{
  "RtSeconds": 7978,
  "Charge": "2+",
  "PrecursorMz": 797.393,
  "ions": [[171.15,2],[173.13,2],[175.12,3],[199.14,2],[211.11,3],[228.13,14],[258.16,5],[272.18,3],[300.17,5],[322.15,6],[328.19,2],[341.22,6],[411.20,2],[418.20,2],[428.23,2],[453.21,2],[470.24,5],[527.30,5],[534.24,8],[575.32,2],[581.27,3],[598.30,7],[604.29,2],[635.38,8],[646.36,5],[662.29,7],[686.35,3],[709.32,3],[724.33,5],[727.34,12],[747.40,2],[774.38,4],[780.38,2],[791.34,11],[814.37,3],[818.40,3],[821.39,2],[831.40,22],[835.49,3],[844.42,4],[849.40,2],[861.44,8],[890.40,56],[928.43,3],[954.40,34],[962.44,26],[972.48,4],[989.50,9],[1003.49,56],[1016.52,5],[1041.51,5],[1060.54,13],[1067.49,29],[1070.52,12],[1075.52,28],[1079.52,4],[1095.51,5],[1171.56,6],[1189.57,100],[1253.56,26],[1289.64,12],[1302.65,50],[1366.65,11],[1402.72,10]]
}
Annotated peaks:
mz,ion
175.12,y1
322.15,y2
534.24,y4
662.29,y5
791.34,y6
954.40,y7
1067.49,y8
1253.56,y9
1366.65,y10
228.13,b2
341.22,b3
527.30,b4
1060.54,b8
258.16,y2-64
470.24,y4-64
598.30,y5-64
727.34,y6-64
890.40,y7-64
1003.49,y8-64
1189.57,y9-64
1302.65,y10-64
211.11,b2-17
428.23,internal QIW
Proposed peptides:
  VQIWLYEQPDM[+15.9949]R, 0.99
Molecular formula: C72H108N18O21S | Monoisotopic mass: 1592.7657 Da | Intensity explained: 66% | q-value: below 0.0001 | Residues the ladder does not order: V1-Q2, P9-D10

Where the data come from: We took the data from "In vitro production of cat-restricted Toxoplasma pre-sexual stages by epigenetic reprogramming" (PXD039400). The study's record names Homo sapiens and Toxoplasma gondii RH. The sample: strain: RH AP2XII-1 mAID / AP2XI-2 mAID; material: infected human foreskin fibroblast cells; genotype: AP2XII-1 and AP2XI-2 conditional double knockdown (auxin-inducible degron); treatment: indole-3-acetic acid (AP2 depletion); time: 48 h; medium: DMEM with 10% fetal bovine serum. Proteolytic enzyme: trypsin. The mass spectrometer used for acquisition was Q Exactive HF.